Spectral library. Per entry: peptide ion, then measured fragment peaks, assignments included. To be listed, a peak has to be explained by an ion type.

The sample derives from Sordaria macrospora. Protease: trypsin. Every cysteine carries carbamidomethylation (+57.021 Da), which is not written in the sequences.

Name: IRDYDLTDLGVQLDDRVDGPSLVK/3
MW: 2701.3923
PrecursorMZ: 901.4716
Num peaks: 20
246.181 13 y2
600.372 29 y6
663.309 23 b5
776.394 5 b6
855.970 5 y16++
970.567 10 y9
992.468 42 b8
1085.585 14 y10
1162.575 24 b10
1164.068 16 b21-NH3++
1200.622 4 y11
1261.637 10 b11
1313.705 6 y12
1441.766 6 y13
1617.804 7 b14
1618.818 10 b14 isotope
1732.839 8 b15
2040.099 16 y19
2103.039 100 b18
2160.054 18 b19
P(correct): 0.99

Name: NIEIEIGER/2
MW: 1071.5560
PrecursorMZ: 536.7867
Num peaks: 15
84.045 7 Imm-E-H2O
86.097 92 Imm-L/I
102.055 7 Imm-E
175.119 18 y1
200.139 100 a2
215.138 8 internal-IE-CO
228.134 29 b2
243.135 6 internal-IE
357.177 15 b3
361.182 10 y3
474.269 22 y4
603.309 25 y5
716.392 37 y6
827.418 13 y7-H2O
845.436 81 y7
P(correct): 0.99

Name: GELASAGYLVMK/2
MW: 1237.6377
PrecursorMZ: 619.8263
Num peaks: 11
86.095 100 Imm-L/I
129.102 18 y1-H2O
147.112 24 y1
159.076 24 a2
169.060 17 b2-H2O
187.071 52 b2
278.152 19 y2
300.155 22 b3
377.220 10 y3
868.458 7 y8
939.496 8 y9
P(correct): 0.99

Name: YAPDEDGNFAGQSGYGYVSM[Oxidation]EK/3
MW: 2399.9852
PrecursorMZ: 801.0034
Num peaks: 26
193.097 13 internal-GY-CO
207.112 30 a2
213.087 14 internal-PD
221.092 8 internal-GY
235.107 19 b2
342.130 18 internal-PDE
423.191 15 y3
446.223 20 y4-CH4SO
457.155 24 internal-PDED
510.224 54 y4
545.289 9 y5-CH4SO
609.290 39 y5
628.219 22 internal-PDEDGN
765.379 46 y7-CH4SO
772.353 19 y6
829.380 100 y7
845.291 10 b8-NH3
862.315 22 b8
985.460 25 y9-CH4SO
992.429 25 y8
1009.385 11 b9
1049.460 47 y9
1072.487 33 y10-CH4SO
1136.491 47 y10
1257.570 8 y12-CH4SO
1321.582 15 y12
P(correct): 0.99

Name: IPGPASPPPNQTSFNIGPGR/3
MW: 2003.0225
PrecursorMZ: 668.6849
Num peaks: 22
167.082 11 internal-SP-H2O
175.119 11 y1
185.092 17 internal-SP
212.103 10 internal-PN
323.171 17 internal-PGPA
329.192 21 y3
386.214 86 y4
406.208 10 internal-PPPN
410.205 12 internal-PGPAS
499.298 27 y5
505.277 49 b6-H2O
523.288 30 b6
534.269 8 internal-PPPNQ
602.327 9 b7-H2O
613.343 43 y6
620.343 47 b7
760.411 47 y7
847.444 100 y8
928.491 24 b10
948.490 67 y9
1076.539 14 y10
1287.630 14 y12
P(correct): 0.99